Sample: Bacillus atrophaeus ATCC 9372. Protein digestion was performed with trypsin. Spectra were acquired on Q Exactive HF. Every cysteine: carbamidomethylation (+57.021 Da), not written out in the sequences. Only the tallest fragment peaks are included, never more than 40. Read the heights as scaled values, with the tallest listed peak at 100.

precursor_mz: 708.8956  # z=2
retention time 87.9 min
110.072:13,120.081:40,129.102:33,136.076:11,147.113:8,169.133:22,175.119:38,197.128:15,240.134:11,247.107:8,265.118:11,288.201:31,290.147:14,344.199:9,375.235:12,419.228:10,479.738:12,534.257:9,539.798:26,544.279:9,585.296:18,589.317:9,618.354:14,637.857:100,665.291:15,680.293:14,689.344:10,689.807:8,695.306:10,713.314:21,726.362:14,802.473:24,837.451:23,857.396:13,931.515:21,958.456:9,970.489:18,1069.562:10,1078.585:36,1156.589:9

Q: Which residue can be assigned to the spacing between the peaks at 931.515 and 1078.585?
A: gap=147.070; residue=phenylalanine (F); residue mass=147.068

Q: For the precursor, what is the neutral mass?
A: M = (m/z − 1.00728) × 2 = 1415.777 Da.

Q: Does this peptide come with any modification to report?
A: No reportable modification.

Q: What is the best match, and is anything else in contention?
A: AAPVFEAIKDVTR
Estimated probability: 0.99

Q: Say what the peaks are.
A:
637.857	y11(2+)
120.081	imm. F
175.119	y1
1078.585	y9
539.798	y9(2+)
802.473	y7
169.133	internal-PV-CO
931.515	y8
197.128	internal-PV
618.354	y5
375.235	y3
240.134	b3
344.199	internal-PVF
544.279	internal-PVFEA

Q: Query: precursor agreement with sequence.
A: The computed m/z is 708.8959; the error is therefore -0.4 ppm.

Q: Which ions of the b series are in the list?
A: b3.

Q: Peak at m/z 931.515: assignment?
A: What appears at m/z 931.515 is y8, namely the last 8 residues (EAIKDVTR), charge 1+.